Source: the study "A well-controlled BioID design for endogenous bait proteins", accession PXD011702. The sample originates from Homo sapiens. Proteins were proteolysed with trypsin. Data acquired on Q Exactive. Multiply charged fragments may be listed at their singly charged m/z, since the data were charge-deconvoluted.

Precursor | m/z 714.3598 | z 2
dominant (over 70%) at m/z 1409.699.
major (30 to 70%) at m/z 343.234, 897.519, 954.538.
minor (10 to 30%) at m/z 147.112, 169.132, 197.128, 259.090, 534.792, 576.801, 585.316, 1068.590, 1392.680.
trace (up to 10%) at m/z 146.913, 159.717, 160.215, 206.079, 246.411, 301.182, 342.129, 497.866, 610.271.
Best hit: EETNGPSNQKPVK
Chance of being right: 99%
Other possibilities: n/a
Precursor mass error: -0.1 ppm
Share of listed intensity explained: 57%
Bond coverage: 6 of 12
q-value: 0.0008
Observed mass: 1426.705 Da
Order not shown by the fragments: P6-K10, P11-V12
Peak identities: 343.234 = y3, 897.519 = y8, 954.538 = y9, 585.316 = y11++, 259.090 = b2, 534.792 = y10++, 147.112 = y1, 197.128 = int(PV), 169.132 = int(PV-CO), 1068.590 = y10, 576.801 = y11-NH3++, 342.129 = b3-H2O